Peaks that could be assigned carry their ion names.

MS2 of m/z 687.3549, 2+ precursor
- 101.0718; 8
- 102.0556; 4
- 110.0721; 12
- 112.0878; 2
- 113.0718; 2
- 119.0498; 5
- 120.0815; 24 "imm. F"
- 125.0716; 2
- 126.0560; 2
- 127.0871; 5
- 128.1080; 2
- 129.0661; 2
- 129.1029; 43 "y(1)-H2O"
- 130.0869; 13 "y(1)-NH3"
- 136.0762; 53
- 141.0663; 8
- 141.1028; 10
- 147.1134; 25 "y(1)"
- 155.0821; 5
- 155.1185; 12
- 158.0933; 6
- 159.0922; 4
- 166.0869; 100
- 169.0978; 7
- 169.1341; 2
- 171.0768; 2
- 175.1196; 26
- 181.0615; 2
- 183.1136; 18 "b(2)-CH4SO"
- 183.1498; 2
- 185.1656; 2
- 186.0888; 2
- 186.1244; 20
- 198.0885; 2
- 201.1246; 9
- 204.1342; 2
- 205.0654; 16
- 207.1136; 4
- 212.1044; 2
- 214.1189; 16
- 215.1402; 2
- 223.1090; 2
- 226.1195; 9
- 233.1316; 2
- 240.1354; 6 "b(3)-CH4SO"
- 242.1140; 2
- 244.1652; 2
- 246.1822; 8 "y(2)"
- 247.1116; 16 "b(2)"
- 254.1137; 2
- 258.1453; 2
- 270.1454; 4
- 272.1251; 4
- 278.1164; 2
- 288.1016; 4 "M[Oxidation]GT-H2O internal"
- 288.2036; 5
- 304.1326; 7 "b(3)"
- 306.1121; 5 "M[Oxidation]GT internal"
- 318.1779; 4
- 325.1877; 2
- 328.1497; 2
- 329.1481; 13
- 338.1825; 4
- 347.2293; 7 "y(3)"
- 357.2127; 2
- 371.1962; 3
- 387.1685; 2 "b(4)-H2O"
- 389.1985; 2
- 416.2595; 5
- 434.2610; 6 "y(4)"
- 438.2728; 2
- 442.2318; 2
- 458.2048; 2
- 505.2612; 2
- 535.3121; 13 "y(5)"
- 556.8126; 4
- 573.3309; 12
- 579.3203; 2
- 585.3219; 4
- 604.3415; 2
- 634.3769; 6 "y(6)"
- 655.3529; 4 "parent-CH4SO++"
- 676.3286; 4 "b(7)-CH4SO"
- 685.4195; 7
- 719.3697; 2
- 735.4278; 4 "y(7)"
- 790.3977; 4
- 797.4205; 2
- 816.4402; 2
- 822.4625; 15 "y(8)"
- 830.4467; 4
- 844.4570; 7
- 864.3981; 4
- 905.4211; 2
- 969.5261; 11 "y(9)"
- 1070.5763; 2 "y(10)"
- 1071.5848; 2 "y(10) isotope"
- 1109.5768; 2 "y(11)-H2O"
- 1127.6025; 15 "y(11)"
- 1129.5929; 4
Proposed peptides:
#1 VM[Oxidation]GTFSTVTSTVK, probability 99%
PTMs: oxidation on M2; Chemical formula: C59H100N14O21S; Theoretical neutral mass: 1372.6908 Da; Share of listed intensity explained: 34%; Order not shown by the fragments: V1-M2

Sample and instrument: The sample was prepared from Homo sapiens. Sample details: strain: HEK293T; material: mitochondrial lysate pull-down; treatment: bait: TRAP1 E115A/R402A (low ATPase). Proteolysis was carried out with trypsin. The measurements used Q Exactive as the mass spectrometer and HCD for fragmentation.